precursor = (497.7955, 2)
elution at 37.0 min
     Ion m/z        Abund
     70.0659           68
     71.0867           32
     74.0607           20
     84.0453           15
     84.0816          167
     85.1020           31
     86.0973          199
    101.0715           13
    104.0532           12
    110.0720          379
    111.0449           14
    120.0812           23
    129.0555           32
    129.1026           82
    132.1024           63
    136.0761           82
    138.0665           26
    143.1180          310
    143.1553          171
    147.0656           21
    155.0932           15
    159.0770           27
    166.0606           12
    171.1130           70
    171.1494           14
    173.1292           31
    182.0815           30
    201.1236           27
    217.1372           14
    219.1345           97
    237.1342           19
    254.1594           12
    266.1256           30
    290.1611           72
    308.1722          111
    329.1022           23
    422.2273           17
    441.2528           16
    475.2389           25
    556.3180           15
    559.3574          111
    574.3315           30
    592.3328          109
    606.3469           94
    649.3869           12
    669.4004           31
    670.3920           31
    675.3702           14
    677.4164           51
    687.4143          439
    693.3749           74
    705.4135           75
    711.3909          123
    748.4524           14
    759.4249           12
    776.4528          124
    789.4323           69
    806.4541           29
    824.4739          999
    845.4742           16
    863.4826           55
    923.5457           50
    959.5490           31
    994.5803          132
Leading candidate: AVHQRIASL 0.99
PTMs: none
Molecular formula: C43H75N15O12
Theoretical neutral mass: 993.5720 Da
Precursor error: +4.5 ppm
Explained intensity: 71%
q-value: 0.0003
Protein's organism: Homo sapiens
Residues whose order the peaks leave open: none
Ion assignments: 84.05 (Q-NH3 immonium), 86.10 (L/I immonium), 101.07 (Q immonium), 110.07 (H immonium), 132.10 (y1), 143.12 (a2), 159.08 (int(AS)), 171.11 (b2), 201.12 (y2-H2O), 219.13 (y2), 237.13 (int(VH)), 266.13 (int(HQ)), 290.16 (b3-H2O), 308.17 (b3), 422.23 (int(HQR)), 559.36 (y5), 592.33 (b5), 669.40 (y6-H2O), 670.39 (y6-NH3), 677.42 (a6), 687.41 (y6), 705.41 (b6), 759.42 (b7-NH3), 776.45 (b7), 824.47 (y7), 845.47 (b8-H2O), 863.48 (b8), 923.55 (y8), 994.58 (precursor)

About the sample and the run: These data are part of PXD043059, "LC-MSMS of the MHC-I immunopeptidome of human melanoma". The material is from Homo sapiens. Sample conditions: extract: MHC class I immunoprecipitated peptides. Protease treatment was omitted before the peptides were measured. Run on orbitrap.